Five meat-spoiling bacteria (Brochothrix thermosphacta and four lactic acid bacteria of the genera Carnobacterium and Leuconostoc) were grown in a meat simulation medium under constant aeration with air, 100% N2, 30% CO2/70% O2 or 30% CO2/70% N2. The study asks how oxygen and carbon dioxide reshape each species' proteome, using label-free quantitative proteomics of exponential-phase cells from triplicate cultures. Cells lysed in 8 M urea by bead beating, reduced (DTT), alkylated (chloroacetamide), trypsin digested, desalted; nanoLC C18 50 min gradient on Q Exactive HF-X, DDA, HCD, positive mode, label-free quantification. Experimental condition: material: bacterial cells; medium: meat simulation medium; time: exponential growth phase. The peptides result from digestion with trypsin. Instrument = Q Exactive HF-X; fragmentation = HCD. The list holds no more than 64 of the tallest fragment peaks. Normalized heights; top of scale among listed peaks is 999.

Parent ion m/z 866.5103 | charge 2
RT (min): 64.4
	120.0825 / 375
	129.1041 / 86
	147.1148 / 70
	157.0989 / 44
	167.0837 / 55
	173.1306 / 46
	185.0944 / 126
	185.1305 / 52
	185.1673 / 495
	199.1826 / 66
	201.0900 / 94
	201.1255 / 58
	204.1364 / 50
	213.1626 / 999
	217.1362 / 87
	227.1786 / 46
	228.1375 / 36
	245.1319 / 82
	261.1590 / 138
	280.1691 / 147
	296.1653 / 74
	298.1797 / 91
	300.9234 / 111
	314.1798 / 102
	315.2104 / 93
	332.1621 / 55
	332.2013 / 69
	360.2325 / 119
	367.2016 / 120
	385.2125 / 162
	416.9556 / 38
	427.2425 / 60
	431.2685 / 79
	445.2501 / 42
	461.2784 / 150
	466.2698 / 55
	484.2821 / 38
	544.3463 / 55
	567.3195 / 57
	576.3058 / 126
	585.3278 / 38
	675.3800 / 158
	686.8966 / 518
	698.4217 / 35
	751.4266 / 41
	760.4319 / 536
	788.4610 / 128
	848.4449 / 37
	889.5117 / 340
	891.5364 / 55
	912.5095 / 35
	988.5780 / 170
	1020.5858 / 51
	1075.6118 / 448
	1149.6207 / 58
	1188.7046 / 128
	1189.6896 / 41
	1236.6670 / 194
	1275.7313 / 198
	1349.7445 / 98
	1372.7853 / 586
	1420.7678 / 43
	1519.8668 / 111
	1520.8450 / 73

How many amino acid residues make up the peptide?
It contains 16 residues.

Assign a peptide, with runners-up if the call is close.
IVFPSLSVTIVDSLNK (prob. 99%)

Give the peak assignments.
- 147.1148: y1
- 261.1590: y2
- 461.2784: y4
- 576.3058: y5
- 675.3800: y6
- 788.4610: y7
- 889.5117: y8
- 988.5780: y9
- 1075.6118: y10
- 1188.7046: y11
- 1275.7313: y12
- 1372.7853: y13
- 686.8966: y13^2+
- 1519.8668: y14
- 760.4319: y14^2+
- 213.1626: b2
- 360.2325: b3
- 129.1041: y1-H2O
- 751.4266: y14-H2O^2+
- 185.1673: a2
- 157.0989: internal PS-CO
- 167.0837: internal PS-H2O
- 173.1306: internal SL-CO
- 185.0944: internal PS
- 201.1255: internal SL
- 217.1362: internal FP-CO
- 228.1375: internal LN
- 245.1319: internal FP
- 280.1691: internal PSL-H2O
- 298.1797: internal PSL
- 332.1621: internal FPS
- 445.2501: internal FPSL
- 484.2821: internal PSLSV
- 120.0825: imm. F
Likely interfering peptide: EALALSEEFSLLVQGK (2+), giving b2 201.0900, y2 204.1364, b4 385.2125, y4 431.2685, b6 585.3278, y8 891.5364, y9 1020.5858, y11 1236.6670, y12 1349.7445